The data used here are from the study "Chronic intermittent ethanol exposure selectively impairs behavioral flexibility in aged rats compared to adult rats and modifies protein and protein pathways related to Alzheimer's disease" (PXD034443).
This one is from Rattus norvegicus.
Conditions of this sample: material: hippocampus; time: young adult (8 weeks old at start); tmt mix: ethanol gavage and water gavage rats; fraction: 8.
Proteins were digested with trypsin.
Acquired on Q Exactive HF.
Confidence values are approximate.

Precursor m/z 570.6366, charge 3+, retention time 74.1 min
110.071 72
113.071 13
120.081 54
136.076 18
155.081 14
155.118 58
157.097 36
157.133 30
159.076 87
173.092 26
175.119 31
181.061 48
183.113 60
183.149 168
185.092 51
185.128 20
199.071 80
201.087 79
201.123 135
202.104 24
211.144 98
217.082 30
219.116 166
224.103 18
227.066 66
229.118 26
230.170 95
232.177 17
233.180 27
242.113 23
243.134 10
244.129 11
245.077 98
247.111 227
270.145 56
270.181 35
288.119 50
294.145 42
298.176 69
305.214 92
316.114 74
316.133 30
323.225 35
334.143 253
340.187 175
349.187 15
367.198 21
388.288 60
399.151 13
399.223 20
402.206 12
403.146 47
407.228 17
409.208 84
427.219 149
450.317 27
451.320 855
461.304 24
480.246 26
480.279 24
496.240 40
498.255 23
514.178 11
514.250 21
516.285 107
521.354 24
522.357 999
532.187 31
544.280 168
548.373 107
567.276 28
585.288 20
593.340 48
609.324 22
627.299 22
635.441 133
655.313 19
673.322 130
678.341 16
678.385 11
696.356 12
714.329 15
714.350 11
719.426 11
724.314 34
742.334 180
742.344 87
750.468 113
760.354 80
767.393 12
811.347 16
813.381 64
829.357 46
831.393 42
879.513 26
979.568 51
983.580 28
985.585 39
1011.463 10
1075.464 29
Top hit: M[+15.9949]VSPIESAEDLAK[+304.2071]
Est. probability: 0.99
Other contenders: none found
Molecular formula: C67[13C]7H125N15[15N]2O26S | Precursor error: +0.1 ppm | Cleavages seen: 10 of 12 | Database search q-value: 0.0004
Labelled peaks: {"internal SP-CO": 157.097, "internal LA-CO": 157.133, "internal SA": 159.076, "internal AE-CO": 173.092, "b2-CH4SO": 183.113, "internal PI-CO": 183.149, "internal SP": 185.092, "internal LA": 185.128, "internal ES-H2O": 199.071, "internal AE": 201.087, "internal DL-CO": 201.123, "internal PI": 211.144, "internal ES": 217.082, "a2": 219.116, "internal ED-H2O": 227.066, "internal DL": 229.118, "internal IE": 243.134, "internal ED": 245.077, "b2": 247.111, "b3-CH4SO": 270.145, "internal ESA": 288.119, "internal SPI": 298.176, "intact tag": 305.214, "internal AED": 316.114, "b3-H2O": 316.133, "b3": 334.143, "internal PIE": 340.187, "b4-CH4SO": 367.198, "internal SAED": 403.146, "internal SPIE": 427.219, "y1": 451.320, "b5-CH4SO": 480.279, "internal PIESA": 498.255, "a5": 516.285, "y2": 522.357, "b5": 544.280, "b6-CH4SO": 609.324, "internal PIESAE": 627.299, "y3": 635.441, "b6-H2O": 655.313, "b6": 673.322, "b7-CH4SO": 696.356, "b7-H2O": 742.344, "y4": 750.468, "b7": 760.354, "b8-CH4SO": 767.393, "b8-H2O": 813.381, "b8": 831.393, "y5": 879.513, "b10-CH4SO": 1011.463, "b10": 1075.464}